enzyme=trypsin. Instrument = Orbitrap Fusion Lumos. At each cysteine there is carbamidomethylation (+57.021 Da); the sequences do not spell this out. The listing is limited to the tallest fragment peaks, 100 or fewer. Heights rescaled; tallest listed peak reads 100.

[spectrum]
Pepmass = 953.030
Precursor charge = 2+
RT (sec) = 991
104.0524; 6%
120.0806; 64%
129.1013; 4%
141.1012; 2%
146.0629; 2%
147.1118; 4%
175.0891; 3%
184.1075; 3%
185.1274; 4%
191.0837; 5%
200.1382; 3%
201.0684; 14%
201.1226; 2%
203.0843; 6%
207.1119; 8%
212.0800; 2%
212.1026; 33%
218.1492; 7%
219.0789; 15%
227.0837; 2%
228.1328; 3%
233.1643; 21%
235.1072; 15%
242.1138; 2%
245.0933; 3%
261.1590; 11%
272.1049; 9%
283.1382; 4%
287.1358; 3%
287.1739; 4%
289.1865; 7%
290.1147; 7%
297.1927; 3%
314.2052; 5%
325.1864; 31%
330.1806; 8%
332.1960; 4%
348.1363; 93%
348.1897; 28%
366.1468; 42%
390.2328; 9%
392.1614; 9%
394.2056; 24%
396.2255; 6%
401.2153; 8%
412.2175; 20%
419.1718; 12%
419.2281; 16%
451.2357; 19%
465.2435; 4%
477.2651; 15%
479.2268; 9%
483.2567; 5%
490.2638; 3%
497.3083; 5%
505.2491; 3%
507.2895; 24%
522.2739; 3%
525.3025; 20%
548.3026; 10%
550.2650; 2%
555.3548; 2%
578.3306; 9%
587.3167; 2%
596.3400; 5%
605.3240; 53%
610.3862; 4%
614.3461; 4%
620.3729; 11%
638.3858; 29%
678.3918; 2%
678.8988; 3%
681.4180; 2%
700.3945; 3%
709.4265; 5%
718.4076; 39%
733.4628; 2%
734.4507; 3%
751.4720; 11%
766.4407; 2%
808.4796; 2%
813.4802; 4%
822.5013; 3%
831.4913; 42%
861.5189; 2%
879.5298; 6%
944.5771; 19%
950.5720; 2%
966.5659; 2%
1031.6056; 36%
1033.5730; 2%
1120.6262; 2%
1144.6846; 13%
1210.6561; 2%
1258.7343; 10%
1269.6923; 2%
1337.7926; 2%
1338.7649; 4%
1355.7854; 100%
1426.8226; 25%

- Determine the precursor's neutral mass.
  Multiplying (m/z − 1.00728) by 2 gives a neutral mass of 1904.045 Da.

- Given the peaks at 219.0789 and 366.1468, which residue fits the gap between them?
  A gap of 147.0679 fits phenylalanine (F), residue mass 147.0684.

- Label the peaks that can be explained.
  147.1118 -> y1, 218.1492 -> y2, 289.1865 -> y3, 390.2328 -> y4, 477.2651 -> y5, 548.3026 -> y6, 605.3240 -> y7, 718.4076 -> y8, 831.4913 -> y9, 944.5771 -> y10, 1031.6056 -> y11, 1144.6846 -> y12, 1258.7343 -> y13, 1355.7854 -> y14, 678.3918 -> y14++, 1426.8226 -> y15, 219.0789 -> b2, 366.1468 -> b3, 479.2268 -> b4, 550.2650 -> b5, 129.1013 -> y1-H2O, 200.1382 -> y2-H2O, 201.1226 -> y2-NH3, 587.3167 -> y7-H2O, 700.3945 -> y8-H2O, 813.4802 -> y9-H2O, 1338.7649 -> y14-NH3, 201.0684 -> b2-H2O, 348.1363 -> b3-H2O, 191.0837 -> a2, 451.2357 -> a4, 522.2739 -> a5, 184.1075 -> int(PN-CO), 185.1274 -> int(IA), 207.1119 -> int(SF-CO), 212.1026 -> int(PN), 228.1328 -> int(NL), 233.1643 -> int(FI-CO), 235.1072 -> int(SF), 261.1590 -> int(FI), 283.1382 -> int(APN), 314.2052 -> int(LSI), 325.1864 -> int(PNL), 330.1806 -> int(SFI-H2O), 332.1960 -> int(FIA), 348.1897 -> int(SFI), 396.2255 -> int(IAPN), 412.2175 -> int(PNLS), 419.2281 -> int(SFIA), 525.3025 -> int(PNLSI), 638.3858 -> int(PNLSII), 104.0524 -> M immonium, 120.0806 -> F immonium, 678.8988 -> y14++ 13C

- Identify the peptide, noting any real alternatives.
  1. MSFIAPNLSIIIGASTAAK	very strong, 99%

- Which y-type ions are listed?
  y1, y2, y3, y4, y5, y6, y7, y8, y9, y10, y11, y12, y13, y14 and y15.

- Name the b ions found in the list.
  b2, b3, b4 and b5.